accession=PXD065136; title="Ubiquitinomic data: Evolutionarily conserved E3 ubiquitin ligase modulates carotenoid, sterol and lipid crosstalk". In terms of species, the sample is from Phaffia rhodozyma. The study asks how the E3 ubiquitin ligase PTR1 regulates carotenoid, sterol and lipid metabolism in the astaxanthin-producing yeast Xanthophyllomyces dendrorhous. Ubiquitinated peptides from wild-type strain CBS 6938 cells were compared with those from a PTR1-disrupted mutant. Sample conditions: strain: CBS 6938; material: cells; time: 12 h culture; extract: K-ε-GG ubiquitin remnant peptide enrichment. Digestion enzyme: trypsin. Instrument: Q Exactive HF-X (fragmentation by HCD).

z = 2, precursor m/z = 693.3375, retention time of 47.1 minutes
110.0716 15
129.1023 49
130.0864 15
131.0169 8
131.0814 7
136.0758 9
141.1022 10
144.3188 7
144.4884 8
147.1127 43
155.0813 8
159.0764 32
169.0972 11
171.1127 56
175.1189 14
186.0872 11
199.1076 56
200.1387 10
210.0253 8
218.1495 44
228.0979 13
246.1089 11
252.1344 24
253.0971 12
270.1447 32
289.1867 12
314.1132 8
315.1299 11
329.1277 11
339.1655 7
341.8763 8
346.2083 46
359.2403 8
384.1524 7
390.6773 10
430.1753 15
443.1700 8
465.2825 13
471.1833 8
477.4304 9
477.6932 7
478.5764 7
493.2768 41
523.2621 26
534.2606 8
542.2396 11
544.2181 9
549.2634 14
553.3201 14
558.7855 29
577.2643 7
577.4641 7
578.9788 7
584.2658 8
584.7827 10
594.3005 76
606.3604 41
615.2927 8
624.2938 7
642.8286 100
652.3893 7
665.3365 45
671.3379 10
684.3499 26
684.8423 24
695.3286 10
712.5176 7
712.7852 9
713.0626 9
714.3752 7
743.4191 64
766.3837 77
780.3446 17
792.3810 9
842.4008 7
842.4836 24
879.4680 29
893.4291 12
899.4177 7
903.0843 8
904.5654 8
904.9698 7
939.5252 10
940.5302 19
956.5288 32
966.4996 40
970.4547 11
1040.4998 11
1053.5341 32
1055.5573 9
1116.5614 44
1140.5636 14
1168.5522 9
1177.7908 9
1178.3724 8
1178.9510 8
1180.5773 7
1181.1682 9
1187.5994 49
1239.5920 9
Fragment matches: y1 at 175.1189, y5 at 523.2621, y6 at 594.3005, y7 at 665.3365, y8 at 766.3837, y9 at 879.4680, y10 at 966.4996, y11 at 1053.5341, y12 at 1140.5636, b2 at 159.0764, b3 at 246.1089, b9 at 792.3810, b3-H2O at 228.0979, b4-H2O at 315.1299, a2 at 131.0814
Putative IDs: {"TGSSSSLTAASFGGR": "very high"}
Mods: none | Chemical formula: C56H92N18O23 | Monoisotopic mass: 1384.6583 Da | Precursor mass error: +1.6 ppm | Explained intensity: 23% | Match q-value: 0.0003 | Observed mass: 1384.660 Da
Apparently also in the isolation window: TPAC[+57.0215]NVHLFGAAK, 2+, precursor 693.35. Ions: y1 at 147.1127, b2 at 199.1076, y2 at 218.1495, b3 at 270.1447, y3 at 289.1867, y4 at 346.2083, b4 at 430.1753, y5 at 493.2768, b5 at 544.2181, y6 at 606.3604, y7 at 743.4191, b7 at 780.3446, y8 at 842.4836, b8 at 893.4291, y9 at 956.5288, b9 at 1040.4998, y10 at 1116.5614, b11 at 1168.5522, y11 at 1187.5994, b12 at 1239.5920